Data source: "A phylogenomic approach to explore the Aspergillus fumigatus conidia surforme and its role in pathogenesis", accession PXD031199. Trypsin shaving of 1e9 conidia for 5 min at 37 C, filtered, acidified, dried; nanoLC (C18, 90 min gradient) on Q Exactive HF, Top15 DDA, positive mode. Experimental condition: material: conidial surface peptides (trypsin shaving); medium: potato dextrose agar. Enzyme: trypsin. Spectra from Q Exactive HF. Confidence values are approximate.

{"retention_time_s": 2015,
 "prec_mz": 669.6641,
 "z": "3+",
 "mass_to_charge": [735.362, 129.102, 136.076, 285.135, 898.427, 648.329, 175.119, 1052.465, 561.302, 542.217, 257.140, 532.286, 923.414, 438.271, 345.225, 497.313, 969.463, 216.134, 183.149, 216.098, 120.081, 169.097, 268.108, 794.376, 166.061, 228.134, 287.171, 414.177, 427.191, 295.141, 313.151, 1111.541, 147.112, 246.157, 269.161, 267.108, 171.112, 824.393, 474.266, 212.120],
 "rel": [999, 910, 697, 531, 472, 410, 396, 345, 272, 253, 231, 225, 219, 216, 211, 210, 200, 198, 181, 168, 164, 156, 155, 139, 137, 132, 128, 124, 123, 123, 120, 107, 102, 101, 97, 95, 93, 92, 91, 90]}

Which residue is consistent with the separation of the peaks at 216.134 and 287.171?
Between the peaks lies a gap of 71.037, matching alanine (A), for which the residue mass is 71.037.

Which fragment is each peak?
mz,ion
175.12,y1
246.16,y2
345.23,y3
474.27,y4
561.30,y5
648.33,y6
735.36,y7
898.43,y8
969.46,y9
216.13,b2
287.17,b3
497.31,b5
269.16,b3-H2O
169.10,internal AP
171.11,internal VA
216.10,internal SQ
295.14,internal PSQ-H2O
313.15,internal PSQ
427.19,internal PSQN
542.22,internal PSQND
136.08,imm. Y

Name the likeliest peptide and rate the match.
SKAPLPSQNDAYSSSEVAR, 99%

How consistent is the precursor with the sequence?
Calculation gives m/z 669.6641, hence an error of 0.0 ppm.

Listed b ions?
b2, b3 and b5.